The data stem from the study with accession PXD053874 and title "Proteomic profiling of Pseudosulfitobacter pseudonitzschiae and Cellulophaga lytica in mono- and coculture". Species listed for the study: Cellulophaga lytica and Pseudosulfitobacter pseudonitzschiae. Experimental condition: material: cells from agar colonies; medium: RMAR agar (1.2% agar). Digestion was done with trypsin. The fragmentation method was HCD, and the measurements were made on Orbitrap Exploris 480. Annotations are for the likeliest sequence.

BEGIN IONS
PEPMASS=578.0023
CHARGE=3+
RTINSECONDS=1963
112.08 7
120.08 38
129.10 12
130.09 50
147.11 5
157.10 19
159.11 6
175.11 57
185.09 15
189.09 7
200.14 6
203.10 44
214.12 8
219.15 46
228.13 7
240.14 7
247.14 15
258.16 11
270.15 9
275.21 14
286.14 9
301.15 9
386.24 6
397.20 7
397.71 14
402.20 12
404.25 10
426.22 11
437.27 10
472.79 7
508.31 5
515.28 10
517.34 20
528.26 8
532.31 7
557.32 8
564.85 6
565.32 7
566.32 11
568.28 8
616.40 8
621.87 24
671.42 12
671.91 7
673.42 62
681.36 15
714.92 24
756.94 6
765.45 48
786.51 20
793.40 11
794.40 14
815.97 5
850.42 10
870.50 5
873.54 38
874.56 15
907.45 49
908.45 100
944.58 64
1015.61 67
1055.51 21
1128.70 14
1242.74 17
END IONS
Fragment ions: 147.11 [y1] | 275.21 [y2] | 404.25 [y3] | 517.34 [y4] | 616.40 [y5] | 673.42 [y6] | 786.51 [y7] | 873.54 [y8] | 437.27 [y8++] | 944.58 [y9] | 472.79 [y9++] | 1015.61 [y10] | 508.31 [y10++] | 1128.70 [y11] | 564.85 [y11++] | 1242.74 [y12] | 621.87 [y12++] | 714.92 [y14++] | 765.45 [y15++] | 815.97 [y16++] | 203.10 [b2] | 129.10 [y1-H2O] | 130.09 [y1-NH3] | 386.24 [y3-H2O] | 756.94 [y15-NH3++] | 185.09 [b2-H2O] | 286.14 [b3-H2O] | 175.11 [a2] | 157.10 [int(GV)] | 189.09 [int(TS)] | 200.14 [int(NL-CO)] | 214.12 [int(VN)] | 228.13 [int(NL)] | 301.15 [int(SVN)] | 402.20 [int(TSVN)]
Likeliest peptide: TTTSVNLAASLGVLEKK, probability 0.99
Mods: none | Formula: C75H134N20O26 | Calculated mass: 1730.9778 Da | Cleavages seen: 15 of 16 | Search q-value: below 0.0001 | Protein: Cobyrinic acid ac-diamide synthase (Celly_0247, F0RH44) | Protein positions: 17-33 | Precursor neutral mass: 1730.985 Da | Residues whose order the peaks leave open: S4-V5